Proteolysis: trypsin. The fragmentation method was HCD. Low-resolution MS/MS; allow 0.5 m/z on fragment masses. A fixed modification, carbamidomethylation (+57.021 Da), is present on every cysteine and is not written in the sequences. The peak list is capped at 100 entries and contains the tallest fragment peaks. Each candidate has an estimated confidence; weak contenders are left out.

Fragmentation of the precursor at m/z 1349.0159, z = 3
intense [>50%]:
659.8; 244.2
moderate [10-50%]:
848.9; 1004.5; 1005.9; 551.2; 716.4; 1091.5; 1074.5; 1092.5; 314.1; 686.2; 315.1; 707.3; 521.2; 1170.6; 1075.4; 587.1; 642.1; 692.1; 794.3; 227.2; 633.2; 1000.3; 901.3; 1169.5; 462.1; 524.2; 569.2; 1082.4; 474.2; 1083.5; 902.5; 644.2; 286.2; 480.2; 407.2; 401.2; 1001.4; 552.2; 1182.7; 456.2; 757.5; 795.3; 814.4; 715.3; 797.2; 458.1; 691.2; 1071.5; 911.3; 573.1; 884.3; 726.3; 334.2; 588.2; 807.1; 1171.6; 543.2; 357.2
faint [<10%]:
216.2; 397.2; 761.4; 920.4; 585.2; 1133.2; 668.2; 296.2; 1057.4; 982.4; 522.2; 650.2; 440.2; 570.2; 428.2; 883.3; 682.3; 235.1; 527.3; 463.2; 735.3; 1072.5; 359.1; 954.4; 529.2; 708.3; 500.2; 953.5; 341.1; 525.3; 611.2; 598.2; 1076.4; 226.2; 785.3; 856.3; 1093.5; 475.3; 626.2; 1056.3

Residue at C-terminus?
Lysine, K.

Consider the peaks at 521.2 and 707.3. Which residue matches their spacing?
Gap: 186.1 | Match: tryptophan (W) | Residue mass: 186.1

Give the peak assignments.
244.2  y2
407.2  y3
521.2  y4
707.3  y5
794.3  y6
1004.5  y8
1091.5  y9
659.8  y11²⁺
296.2  b3
397.2  b4
569.2  b6
682.3  b7
953.5  b9
1169.5  b11
585.2  b11²⁺
848.9  b16²⁺
226.2  y2-H2O
1074.5  y9-NH3
551.2  b6-H2O
522.2  y4 iso1
708.3  y5 iso1
795.3  y6 iso1
1075.4  y9-NH3 iso1

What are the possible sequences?
[Gln->pyro-Glu]-QALTTALDRESIVSQVLDGDGEVAYIPESPLSWNYPK, probability 99%

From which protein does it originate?
Oligopeptide-binding protein AppA (appA, P42061), residues 308 to 344.

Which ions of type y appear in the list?
y2, y3, y4, y5, y6, y8, y9 and y11.

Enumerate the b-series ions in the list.
b3, b4, b6, b7, b9, b11 and b16.